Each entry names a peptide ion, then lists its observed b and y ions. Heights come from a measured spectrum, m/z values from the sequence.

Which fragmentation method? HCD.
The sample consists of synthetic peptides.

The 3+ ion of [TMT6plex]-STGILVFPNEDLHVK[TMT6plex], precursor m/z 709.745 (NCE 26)
  1180.65 / 143 (y8+)
  947.58 / 428 (b7+)
  876.48 / 143 (b14++)
  826.95 / 285 (b13++)
  800.51 / 571 (b6+)
  701.44 / 428 (b5+)
  664.36 / 428 (y9++)
  612.40 / 428 (y3+)
  590.83 / 999 (y8++)
  588.36 / 143 (b4+)
  475.34 / 571 (y2+)
  376.28 / 571 (y1+)
  363.25 / 285 (y4++)
  306.71 / 571 (y3++)

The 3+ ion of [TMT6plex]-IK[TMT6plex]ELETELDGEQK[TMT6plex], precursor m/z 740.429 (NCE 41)
  1586.90 / 10 (b10+)
  1529.88 / 50 (b9+)
  1519.77 / 20 (y11+)
  1414.86 / 20 (b8+)
  1390.73 / 40 (y10+)
  1301.77 / 120 (b7+)
  1277.64 / 50 (y9+)
  1172.73 / 60 (b6+)
  1148.60 / 130 (y8+)
  1071.68 / 150 (b5+)
  1047.55 / 100 (y7+)
  942.64 / 80 (b4+)
  939.02 / 40 (y12++)
  922.51 / 20 (b12++)
  918.51 / 240 (y6+)
  858.48 / 80 (b11++)
  829.55 / 170 (b3+)
  805.43 / 519 (y5+)
  793.96 / 100 (b10++)
  765.45 / 370 (b9++)
  760.39 / 10 (y11++)
  707.93 / 120 (b8++)
  700.51 / 80 (b2+)
  690.40 / 999 (y4+)
  651.39 / 809 (b7++)
  633.38 / 150 (y3+)
  586.87 / 559 (b6++)
  536.34 / 959 (b5++)
  504.33 / 569 (y2+)
  471.82 / 370 (b4++)
  415.28 / 919 (b3++)
  376.28 / 669 (y1+)
  350.76 / 130 (b2++)
  343.25 / 260 (b1+)

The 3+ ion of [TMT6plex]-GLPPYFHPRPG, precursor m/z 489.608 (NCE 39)
  970.49 / 50 (y8+)
  904.51 / 20 (b6+)
  873.44 / 60 (y7+)
  757.44 / 80 (b5+)
  710.37 / 130 (y6+)
  563.30 / 130 (y5+)
  497.33 / 60 (b3+)
  426.25 / 440 (y4+)
  400.28 / 999 (b2+)
  329.19 / 30 (y3+)
  287.19 / 140 (b1+)
  282.16 / 40 (y5++)
  173.09 / 70 (y2+)

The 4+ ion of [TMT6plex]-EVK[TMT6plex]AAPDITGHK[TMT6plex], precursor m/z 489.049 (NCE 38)
  720.93 / 60 (b10++)
  692.42 / 40 (b9++)
  671.40 / 90 (y4+)
  641.89 / 90 (b8++)
  585.35 / 999 (b7++)
  570.36 / 190 (y3+)
  513.33 / 100 (y2+)
  498.79 / 20 (y7++)
  479.31 / 310 (b5++)
  458.28 / 10 (b2+)
  443.79 / 110 (b4++)
  408.27 / 40 (b3++)
  392.75 / 40 (y5++)
  376.28 / 300 (y1+)
  359.21 / 20 (b1+)
  336.21 / 70 (y4++)
  285.68 / 100 (y3++)
  257.17 / 230 (y2++)

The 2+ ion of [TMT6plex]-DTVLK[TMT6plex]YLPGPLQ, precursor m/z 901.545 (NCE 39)
  1291.80 / 120 (b7+)
  1178.72 / 230 (b6+)
  1015.66 / 310 (b5+)
  828.51 / 50 (b11++)
  771.97 / 30 (b10++)
  723.44 / 270 (b9++)
  694.93 / 40 (b8++)
  658.40 / 270 (b4+)
  646.40 / 729 (b7++)
  589.86 / 999 (b6++)
  545.31 / 340 (b3+)
  511.29 / 270 (y5+)
  446.24 / 210 (b2+)
  414.23 / 50 (y4+)
  357.21 / 150 (y3+)
  345.20 / 280 (b1+)
  260.16 / 60 (y2+)
  147.08 / 90 (y1+)

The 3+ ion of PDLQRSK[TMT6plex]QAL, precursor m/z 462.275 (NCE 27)
  775.49 / 10 (y5+)
  644.38 / 999 (y9++)
  627.36 / 60 (b9++)
  591.84 / 80 (b8++)
  586.87 / 579 (y8++)
  530.33 / 190 (y7++)
  527.81 / 60 (b7++)
  466.30 / 70 (y6++)
  454.23 / 20 (b4+)
  326.17 / 30 (b3+)
  305.67 / 10 (b5++)
  213.09 / 230 (b2+)
  203.14 / 40 (y2+)
  132.10 / 50 (y1+)

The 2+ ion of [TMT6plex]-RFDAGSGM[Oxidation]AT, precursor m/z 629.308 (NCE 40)
  1067.51 / 20 (b8+)
  920.48 / 350 (b7+)
  863.46 / 60 (b6+)
  776.43 / 50 (b5+)
  719.40 / 30 (b4+)
  648.37 / 200 (b3+)
  569.78 / 20 (b9++)
  534.26 / 260 (b8++)
  533.34 / 20 (b2+)
  460.74 / 999 (b7++)
  432.23 / 230 (b6++)
  388.72 / 70 (b5++)
  386.27 / 90 (b1+)
  338.14 / 20 (y3+)
  191.10 / 130 (y2+)
  120.07 / 270 (y1+)

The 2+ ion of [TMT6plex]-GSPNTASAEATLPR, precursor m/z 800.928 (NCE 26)
  1329.68 / 357 (b12+)
  1314.66 / 214 (y13+)
  1227.63 / 928 (y12+)
  1216.60 / 214 (b11+)
  1115.55 / 143 (b10+)
  1044.52 / 642 (b9+)
  1016.54 / 143 (y10+)
  915.47 / 357 (b8+)
  844.44 / 357 (b7+)
  757.40 / 357 (b6+)
  686.38 / 214 (y6+)
  614.32 / 71 (y12++)
  585.32 / 143 (b4+)
  557.34 / 785 (y5+)
  486.30 / 71 (y4+)
  385.26 / 71 (y3+)
  374.22 / 999 (b2+)
  287.19 / 214 (b1+)
  272.17 / 357 (y2+)
  175.12 / 71 (y1+)

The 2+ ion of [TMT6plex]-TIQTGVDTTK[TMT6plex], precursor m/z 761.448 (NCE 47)
  950.54 / 60 (y7+)
  944.53 / 110 (b7+)
  849.49 / 80 (y6+)
  829.50 / 50 (b6+)
  730.43 / 230 (b5+)
  693.40 / 100 (y4+)
  673.41 / 90 (b4+)
  578.37 / 330 (y3+)
  572.36 / 280 (b3+)
  477.32 / 210 (y2+)
  444.30 / 370 (b2+)
  376.28 / 679 (y1+)
  331.22 / 999 (b1+)

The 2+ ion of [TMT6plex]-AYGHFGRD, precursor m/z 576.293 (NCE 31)
  862.44 / 150 (b6+)
  851.38 / 589 (y7+)
  805.42 / 160 (b5+)
  688.32 / 280 (y6+)
  658.35 / 569 (b4+)
  521.29 / 260 (b3+)
  509.77 / 999 (b7++)
  494.24 / 120 (y4+)
  464.27 / 180 (b2+)
  431.72 / 140 (b6++)
  403.21 / 110 (b5++)
  347.17 / 50 (y3+)
  329.68 / 320 (b4++)
  301.21 / 360 (b1+)

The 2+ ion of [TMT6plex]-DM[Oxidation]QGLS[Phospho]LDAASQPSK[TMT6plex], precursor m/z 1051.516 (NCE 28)
  1327.58 / 30 (b10+)
  1312.63 / 40 (y10+)
  1185.51 / 140 (b8+)
  1145.64 / 170 (y9+)
  1032.55 / 140 (y8+)
  917.53 / 629 (y7+)
  846.49 / 140 (y6+)
  790.40 / 170 (b5+)
  775.45 / 240 (y5+)
  688.42 / 130 (y4+)
  677.31 / 60 (b4+)
  620.29 / 120 (b3+)
  560.36 / 999 (y3+)
  492.23 / 80 (b2+)
  463.31 / 40 (y2+)
  376.28 / 180 (y1+)
  345.20 / 320 (b1+)

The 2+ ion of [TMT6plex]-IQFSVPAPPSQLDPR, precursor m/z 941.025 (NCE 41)
  1077.57 / 20 (y10+)
  972.57 / 20 (b7+)
  804.48 / 70 (b5+)
  705.41 / 190 (b4+)
  618.38 / 100 (b3+)
  471.31 / 180 (b2+)
  343.25 / 150 (b1+)
  272.17 / 999 (y2+)
  175.12 / 280 (y1+)

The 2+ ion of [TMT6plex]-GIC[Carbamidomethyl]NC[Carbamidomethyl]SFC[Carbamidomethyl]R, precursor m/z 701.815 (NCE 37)
  1116.44 / 190 (y8+)
  1068.48 / 360 (b7+)
  1003.35 / 500 (y7+)
  921.41 / 709 (b6+)
  843.32 / 250 (y6+)
  834.38 / 430 (b5+)
  729.28 / 210 (y5+)
  674.35 / 599 (b4+)
  569.25 / 220 (y4+)
  560.31 / 480 (b3+)
  482.22 / 140 (y3+)
  400.28 / 599 (b2+)
  335.15 / 180 (y2+)
  287.19 / 639 (b1+)
  175.12 / 999 (y1+)

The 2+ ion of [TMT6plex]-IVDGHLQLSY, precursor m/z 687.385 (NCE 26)
  992.57 / 20 (b7+)
  864.51 / 90 (b6+)
  817.42 / 10 (y7+)
  751.43 / 90 (b5+)
  614.37 / 30 (b4+)
  596.85 / 260 (b9++)
  557.35 / 60 (b3+)
  553.33 / 509 (b8++)
  510.26 / 30 (y4+)
  496.79 / 999 (b7++)
  432.76 / 170 (b6++)
  382.20 / 10 (y3+)
  376.22 / 160 (b5++)
  269.11 / 20 (y2+)